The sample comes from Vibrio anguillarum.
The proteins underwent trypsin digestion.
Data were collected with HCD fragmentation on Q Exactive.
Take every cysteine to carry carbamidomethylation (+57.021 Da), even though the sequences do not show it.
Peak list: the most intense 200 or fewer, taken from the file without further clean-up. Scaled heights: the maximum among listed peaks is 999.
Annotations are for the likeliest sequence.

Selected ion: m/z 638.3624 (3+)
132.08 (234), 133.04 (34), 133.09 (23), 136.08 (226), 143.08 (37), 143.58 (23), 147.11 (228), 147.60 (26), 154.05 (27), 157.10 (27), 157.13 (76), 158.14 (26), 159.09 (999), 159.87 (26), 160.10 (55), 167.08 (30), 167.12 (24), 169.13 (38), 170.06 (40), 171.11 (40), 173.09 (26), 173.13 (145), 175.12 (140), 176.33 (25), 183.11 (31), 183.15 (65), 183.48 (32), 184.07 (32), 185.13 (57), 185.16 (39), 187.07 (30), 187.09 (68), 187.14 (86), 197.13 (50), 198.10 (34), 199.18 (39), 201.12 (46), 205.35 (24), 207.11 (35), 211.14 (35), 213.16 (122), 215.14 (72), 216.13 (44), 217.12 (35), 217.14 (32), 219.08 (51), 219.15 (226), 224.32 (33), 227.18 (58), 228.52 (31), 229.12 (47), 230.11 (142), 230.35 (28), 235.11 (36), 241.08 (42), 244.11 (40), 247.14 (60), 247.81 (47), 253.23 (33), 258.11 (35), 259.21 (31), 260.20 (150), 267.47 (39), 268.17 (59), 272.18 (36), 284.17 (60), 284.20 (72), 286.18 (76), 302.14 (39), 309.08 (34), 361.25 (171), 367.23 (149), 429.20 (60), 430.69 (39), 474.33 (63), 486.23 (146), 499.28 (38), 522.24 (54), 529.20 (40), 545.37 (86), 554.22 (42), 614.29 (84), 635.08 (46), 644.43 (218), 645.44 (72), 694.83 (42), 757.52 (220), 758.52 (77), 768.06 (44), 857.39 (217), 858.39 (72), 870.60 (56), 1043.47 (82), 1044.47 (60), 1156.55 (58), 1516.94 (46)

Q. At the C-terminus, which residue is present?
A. Lysine, i.e. K.

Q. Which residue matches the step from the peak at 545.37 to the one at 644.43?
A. The peaks are 99.06 apart, matching valine (V) with residue mass 99.07.

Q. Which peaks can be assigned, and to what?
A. 147.11 -> y1 +K | 260.20 -> y2 +L | 361.25 -> y3 +T | 474.33 -> y4 +L | 545.37 -> y5 +A | 644.43 -> y6 +V | 757.52 -> y7 +L | 870.60 -> y8 +L | 486.23 -> b4 | 614.29 -> b5 +Q | 857.39 -> b7 +WG | 429.20 -> b7^2 | 1043.47 -> b8 +W | 522.24 -> b8^2 | 1156.55 -> b9 +L | 235.11 -> b4-17^2 | 157.13 -> internal-AL-28 | 171.11 -> internal-VA | 185.13 -> internal-AL | 185.16 -> internal-LV-28 | 187.14 -> internal-LT-28 | 197.13 -> internal-LT-18 | 199.18 -> internal-LL-28 | 213.16 -> internal-LV | 215.14 -> internal-LT | 227.18 -> internal-LL | 244.11 -> internal-WG | 268.17 -> internal-ALT-18 | 284.20 -> internal-LVA | 286.18 -> internal-ALT | 159.09 -> immonium W | 160.10 -> immonium W+i | 645.44 -> y6+i | 758.52 -> y7+i | 858.39 -> b7+i | 1044.47 -> b8+i

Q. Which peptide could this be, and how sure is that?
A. VRDDQWGWLLVALTLK
Estimated confidence: high
Competing matches: none in contention

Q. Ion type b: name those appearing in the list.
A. b4, b5, b7, b8 and b9.

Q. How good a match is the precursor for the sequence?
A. The calculated value is m/z 638.3596, and the resulting error is +4.3 ppm.

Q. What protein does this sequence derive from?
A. Lipoprotein NlpI (nlpI, A0ABR9Z7G5), residues 218 to 233.